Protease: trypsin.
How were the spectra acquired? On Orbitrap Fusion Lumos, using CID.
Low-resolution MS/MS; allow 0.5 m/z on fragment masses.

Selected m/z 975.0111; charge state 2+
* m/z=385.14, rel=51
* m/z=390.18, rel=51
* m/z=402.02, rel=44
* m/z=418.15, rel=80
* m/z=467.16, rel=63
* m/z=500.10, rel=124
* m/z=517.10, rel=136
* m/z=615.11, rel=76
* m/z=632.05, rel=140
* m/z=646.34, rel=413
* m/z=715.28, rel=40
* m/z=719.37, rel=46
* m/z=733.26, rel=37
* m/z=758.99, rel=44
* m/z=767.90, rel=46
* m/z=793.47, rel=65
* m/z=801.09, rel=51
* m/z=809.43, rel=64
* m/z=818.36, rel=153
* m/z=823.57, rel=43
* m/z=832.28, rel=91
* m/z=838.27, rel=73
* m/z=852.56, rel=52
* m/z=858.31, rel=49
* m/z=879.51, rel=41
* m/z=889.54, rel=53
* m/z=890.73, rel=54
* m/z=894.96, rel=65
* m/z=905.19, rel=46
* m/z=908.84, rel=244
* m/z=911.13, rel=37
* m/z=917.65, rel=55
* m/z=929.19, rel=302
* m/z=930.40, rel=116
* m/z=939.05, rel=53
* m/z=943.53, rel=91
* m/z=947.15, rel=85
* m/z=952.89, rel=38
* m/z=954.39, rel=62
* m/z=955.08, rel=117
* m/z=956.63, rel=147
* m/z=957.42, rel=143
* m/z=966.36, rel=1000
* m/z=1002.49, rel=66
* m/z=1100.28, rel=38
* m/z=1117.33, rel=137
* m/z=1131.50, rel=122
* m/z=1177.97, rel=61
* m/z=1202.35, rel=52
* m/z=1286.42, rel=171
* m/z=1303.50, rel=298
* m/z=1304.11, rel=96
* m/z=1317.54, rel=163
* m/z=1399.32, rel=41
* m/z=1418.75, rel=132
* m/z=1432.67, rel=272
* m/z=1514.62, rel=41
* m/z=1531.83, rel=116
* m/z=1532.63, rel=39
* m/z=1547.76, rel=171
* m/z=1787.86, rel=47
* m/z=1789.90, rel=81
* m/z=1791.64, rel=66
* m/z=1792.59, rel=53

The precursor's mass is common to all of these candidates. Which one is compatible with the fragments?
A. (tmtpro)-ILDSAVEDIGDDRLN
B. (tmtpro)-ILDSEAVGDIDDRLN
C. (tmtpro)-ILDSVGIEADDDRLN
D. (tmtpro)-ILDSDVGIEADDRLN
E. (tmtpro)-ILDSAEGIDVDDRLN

Answer: C
Totals of matched b and y ions: 15 for A, 15 for B, 22 for C, 18 for D and 14 for E.

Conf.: 0.99
What each peak is: 385.14 (y3-NH3), 390.18 (a1), 402.02 (y3), 418.15 (b1), 500.10 (y4-NH3), 517.10 (y4), 615.11 (y5-NH3), 632.05 (y5), 646.34 (b3), 715.28 (b4-H2O), 733.26 (b4), 801.09 (y7-NH3), 818.36 (y7), 832.28 (b5), 889.54 (b6), 908.84 (b14(2+)), 947.15 (y8), 966.36 (precursor-H2O(2+)), 1002.49 (b7), 1100.28 (y10-NH3), 1117.33 (y10), 1131.50 (b8), 1286.42 (y12-NH3), 1303.50 (y12), 1317.54 (b10), 1418.75 (y13), 1432.67 (b11), 1514.62 (y14-NH3), 1531.83 (y14), 1547.76 (b12)